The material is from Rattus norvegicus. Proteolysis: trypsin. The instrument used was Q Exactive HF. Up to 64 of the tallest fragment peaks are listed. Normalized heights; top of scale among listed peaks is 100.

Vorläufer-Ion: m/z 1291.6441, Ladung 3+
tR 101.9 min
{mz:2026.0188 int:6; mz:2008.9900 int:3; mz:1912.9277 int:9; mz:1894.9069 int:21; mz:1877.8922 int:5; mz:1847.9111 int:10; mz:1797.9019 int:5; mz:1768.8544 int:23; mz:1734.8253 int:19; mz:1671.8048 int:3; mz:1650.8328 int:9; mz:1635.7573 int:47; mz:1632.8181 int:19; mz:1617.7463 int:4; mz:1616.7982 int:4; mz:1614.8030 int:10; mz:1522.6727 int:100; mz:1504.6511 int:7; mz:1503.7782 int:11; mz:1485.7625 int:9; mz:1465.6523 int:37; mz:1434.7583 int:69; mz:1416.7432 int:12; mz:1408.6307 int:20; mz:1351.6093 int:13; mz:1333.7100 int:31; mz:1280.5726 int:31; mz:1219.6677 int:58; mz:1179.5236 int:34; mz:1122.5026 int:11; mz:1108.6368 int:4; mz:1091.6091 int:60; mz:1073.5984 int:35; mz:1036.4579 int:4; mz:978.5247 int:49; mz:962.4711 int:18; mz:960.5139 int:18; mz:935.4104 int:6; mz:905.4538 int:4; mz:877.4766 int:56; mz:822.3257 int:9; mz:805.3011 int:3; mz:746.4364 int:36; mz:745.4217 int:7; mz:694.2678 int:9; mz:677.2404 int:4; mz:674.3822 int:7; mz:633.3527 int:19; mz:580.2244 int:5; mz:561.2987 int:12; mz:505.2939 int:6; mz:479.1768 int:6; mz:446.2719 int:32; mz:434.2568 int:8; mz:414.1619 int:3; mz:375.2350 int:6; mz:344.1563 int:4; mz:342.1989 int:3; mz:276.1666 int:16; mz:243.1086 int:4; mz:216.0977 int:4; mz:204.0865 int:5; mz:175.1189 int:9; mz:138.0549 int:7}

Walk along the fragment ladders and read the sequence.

Precursor: m/z 1291.6441; charge: 3+; neutral mass: 3871.910 Da.

y ions: C-terminus first, starting mass water plus a proton (19.018):
y1 175.1189: +156.1011 = R
y2 276.1666: +101.0477 = T
y3 375.2350: +99.0684 = V
y4 446.2719: +71.0369 = A
y5 561.2987: +115.0268 = D
y6 674.3822: +113.0835 = L/I
y7 745.4217: +71.0395 = A
y8 905.4538: +160.0321 = C(+57.02)
y9 962.4711: +57.0173 = G
y10 1122.5026: +160.0315 = C(+57.02)
y11 1179.5236: +57.0210 = G
y12 1280.5726: +101.0490 = T
y13 1351.6093: +71.0367 = A
y14 1408.6307: +57.0214 = G
y15 1465.6523: +57.0216 = G
y16 1522.6727: +57.0204 = G
y17 1635.7573: +113.0846 = L/I
y18 1734.8253: +99.0680 = V
y19 1847.9111: +113.0858 = L/I
Final y -> MH+: 2025.01 = a gap, not read here

The b-ion series, read from the N-terminus, with a start of 1.007 (one proton):
b1 434.2568: +433.2495 = E with the terminal +304.21
b2 505.2939: +71.0371 = A
b3 633.3527: +128.0588 = Q
b4 746.4364: +113.0837 = L/I
b5 877.4766: +131.0402 = M
b6 978.5247: +101.0481 = T
b7 1091.6091: +113.0844 = L/I
b8 1219.6677: +128.0586 = Q
b9 1333.7100: +114.0423 = N
b10 1434.7583: +101.0483 = T
b12 1650.8328: +216.0745 = possibly D + T, or E + S
b13 1797.9019: +147.0691 = F
b14 1912.9277: +115.0258 = D
b15 2026.0188: +113.0911 = L/I

Reading, N- to C-terminus: [TMTpro]-EAQLMTLQNT<gap 216.0745>FDLLVLGGGATGC[Carbamidomethyl]GC[Carbamidomethyl]ALDAVTR (unresolved stretches are given as masses). Read L as L or I.

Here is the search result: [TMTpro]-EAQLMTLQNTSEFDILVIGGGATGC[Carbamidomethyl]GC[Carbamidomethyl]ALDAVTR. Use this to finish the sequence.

216.0745: SE, 216.075 by calculation
Its calculated mass is 3871.908 Da, and the precursor gives 3871.910.

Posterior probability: 99%
Labelled peaks: y1 at 175.1189 | y2 at 276.1666 | y3 at 375.2350 | y4 at 446.2719 | y5 at 561.2987 | y6 at 674.3822 | y7 at 745.4217 | y8 at 905.4538 | y9 at 962.4711 | y10 at 1122.5026 | y11 at 1179.5236 | y12 at 1280.5726 | y13 at 1351.6093 | y14 at 1408.6307 | y15 at 1465.6523 | y16 at 1522.6727 | y17 at 1635.7573 | y18 at 1734.8253 | y19 at 1847.9111 | b1 at 434.2568 | b2 at 505.2939 | b3 at 633.3527 | b4 at 746.4364 | b5 at 877.4766 | b6 at 978.5247 | b7 at 1091.6091 | b8 at 1219.6677 | b9 at 1333.7100 | b10 at 1434.7583 | b12 at 1650.8328 | b13 at 1797.9019 | b14 at 1912.9277 | b15 at 2026.0188 | y16-H2O at 1504.6511 | y17-H2O at 1617.7463 | b6-H2O at 960.5139 | b7-H2O at 1073.5984 | b10-H2O at 1416.7432 | b11-H2O at 1503.7782 | b12-H2O at 1632.8181 | b14-H2O at 1894.9069 | b15-NH3 at 2008.9900 | int. NT at 216.0977 | int. QN at 243.1086 | int. QNT at 344.1563 | int. SEFD at 479.1768